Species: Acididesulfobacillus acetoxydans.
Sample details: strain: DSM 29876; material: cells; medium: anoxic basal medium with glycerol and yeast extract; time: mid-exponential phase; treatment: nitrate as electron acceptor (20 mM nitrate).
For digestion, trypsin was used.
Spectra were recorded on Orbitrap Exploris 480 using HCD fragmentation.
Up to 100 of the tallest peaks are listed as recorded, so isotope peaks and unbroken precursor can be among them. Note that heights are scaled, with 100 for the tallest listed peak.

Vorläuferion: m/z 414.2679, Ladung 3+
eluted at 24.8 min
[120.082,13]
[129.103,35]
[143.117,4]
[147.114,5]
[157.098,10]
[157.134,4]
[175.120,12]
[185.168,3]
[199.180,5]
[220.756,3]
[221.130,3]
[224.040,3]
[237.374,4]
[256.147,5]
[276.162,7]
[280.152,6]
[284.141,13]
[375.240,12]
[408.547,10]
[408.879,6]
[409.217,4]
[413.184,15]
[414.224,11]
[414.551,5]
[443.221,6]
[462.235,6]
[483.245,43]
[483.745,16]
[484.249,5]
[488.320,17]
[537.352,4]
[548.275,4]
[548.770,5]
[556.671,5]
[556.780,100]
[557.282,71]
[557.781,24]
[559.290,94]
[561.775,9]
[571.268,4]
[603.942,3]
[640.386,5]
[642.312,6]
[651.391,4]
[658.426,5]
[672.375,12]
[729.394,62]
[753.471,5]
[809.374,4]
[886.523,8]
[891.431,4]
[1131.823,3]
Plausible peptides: {"LLKPMGILVTR": "fairly high"}
Modifications: none | Matched intensity: 10% | Bond coverage: 7 of 10 | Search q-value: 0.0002 | Protein match: Recombination protein RecR (recR, A0A8S0W1T3) | Protein positions: 159-169 | Species: Acididesulfobacillus acetoxydans | Measured neutral mass: 1239.782 Da | Residues the ladder does not order: L1-K3, P4-M5
Ions assigned: 488.320 is y4; 375.240 is y3; 175.120 is y1; 886.523 is y8; 276.162 is y2; 199.180 is a2; 753.471 is b7; 658.426 is y6; 640.386 is b6
Likely interfering peptide: VGLPWEK [z=2] - 147.114 is y1; 157.098 is b2; 462.235 is y3; 559.290 is y4; 672.375 is y5; 729.394 is y6